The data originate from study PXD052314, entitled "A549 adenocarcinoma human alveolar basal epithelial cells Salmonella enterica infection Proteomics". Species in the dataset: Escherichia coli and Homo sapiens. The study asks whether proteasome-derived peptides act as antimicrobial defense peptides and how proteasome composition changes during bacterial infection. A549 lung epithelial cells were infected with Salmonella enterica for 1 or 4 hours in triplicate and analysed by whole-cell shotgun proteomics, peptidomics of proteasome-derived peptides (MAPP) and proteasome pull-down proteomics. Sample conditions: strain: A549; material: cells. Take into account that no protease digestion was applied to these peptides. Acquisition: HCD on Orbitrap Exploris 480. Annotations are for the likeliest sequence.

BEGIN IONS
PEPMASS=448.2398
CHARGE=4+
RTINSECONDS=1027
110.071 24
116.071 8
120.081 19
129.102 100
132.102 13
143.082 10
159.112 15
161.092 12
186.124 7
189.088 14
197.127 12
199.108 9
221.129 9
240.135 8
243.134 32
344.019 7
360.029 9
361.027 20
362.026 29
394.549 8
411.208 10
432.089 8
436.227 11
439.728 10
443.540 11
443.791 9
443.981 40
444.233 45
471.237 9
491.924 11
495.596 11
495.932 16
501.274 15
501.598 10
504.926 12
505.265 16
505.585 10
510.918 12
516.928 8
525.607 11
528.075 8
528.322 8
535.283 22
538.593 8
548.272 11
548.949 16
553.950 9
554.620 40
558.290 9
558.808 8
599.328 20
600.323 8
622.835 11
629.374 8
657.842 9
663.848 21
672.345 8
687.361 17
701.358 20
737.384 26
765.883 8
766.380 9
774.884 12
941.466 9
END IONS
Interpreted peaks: immonium H at 110.07, immonium F at 120.08, y1 at 132.10, b2-NH3 at 199.11, y2-H2O at 243.13, parent-NH3^4+ at 443.98, parent-NH3^4+ 13C at 444.23, y7^2+ at 471.24, y11^3+ at 491.92, y12^3+ at 525.61, y8^2+ at 535.28, y13^3+ at 554.62, y9^2+ at 599.33, y10^2+ at 663.85, y11^2+ at 737.38, y7 at 941.47
Best hit: KSTFEKKMQRQHEL
Conf.: 0.99
Monoisotopic mass: 1788.9305 Da
Mass error: -0.2 ppm
Matched intensity: 36%
Backbone bonds with an ion: 8 of 13
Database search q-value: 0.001
From protein: Vacuolar protein sorting-associated protein 37A (VPS37A, Q8NEZ2)
Position in protein: 308-321
Taxon: Homo sapiens